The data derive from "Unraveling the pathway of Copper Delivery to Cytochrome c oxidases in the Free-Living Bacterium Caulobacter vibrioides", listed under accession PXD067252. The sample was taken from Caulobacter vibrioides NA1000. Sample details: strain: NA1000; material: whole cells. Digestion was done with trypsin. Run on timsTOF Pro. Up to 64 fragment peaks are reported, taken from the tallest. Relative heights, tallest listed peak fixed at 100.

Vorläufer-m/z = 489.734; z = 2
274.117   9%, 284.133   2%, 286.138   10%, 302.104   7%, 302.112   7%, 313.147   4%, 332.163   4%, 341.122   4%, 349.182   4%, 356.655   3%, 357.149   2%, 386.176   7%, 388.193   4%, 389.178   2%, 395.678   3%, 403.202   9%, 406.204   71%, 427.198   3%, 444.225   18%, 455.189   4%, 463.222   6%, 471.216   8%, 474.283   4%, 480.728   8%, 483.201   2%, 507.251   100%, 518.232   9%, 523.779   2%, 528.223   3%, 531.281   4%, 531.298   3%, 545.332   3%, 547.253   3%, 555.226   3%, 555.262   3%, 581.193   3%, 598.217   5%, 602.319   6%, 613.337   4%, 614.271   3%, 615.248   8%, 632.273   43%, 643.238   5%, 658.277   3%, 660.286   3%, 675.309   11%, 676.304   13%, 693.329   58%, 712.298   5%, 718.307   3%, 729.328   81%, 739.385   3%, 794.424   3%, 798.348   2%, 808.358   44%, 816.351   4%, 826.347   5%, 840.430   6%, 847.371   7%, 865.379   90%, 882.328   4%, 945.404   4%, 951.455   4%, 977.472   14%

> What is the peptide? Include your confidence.
LGDWTGSSR [very high, 99%]

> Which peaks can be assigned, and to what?
DW-CO internal 274.117 | b3+ 286.138 | DW internal 302.112 | y3+ 349.182 | y4-H2O+ 388.193 | y4-NH3+ 389.178 | y7-H2O++ 395.678 | y4+ 406.204 | precursor-H2O++ 480.728 | y5+ 507.251 | y6-NH3+ 676.304 | y6+ 693.329 | y7+ 808.358 | y8-H2O+ 847.371 | y8+ 865.379

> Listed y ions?
y3, y4, y5, y6, y7 and y8.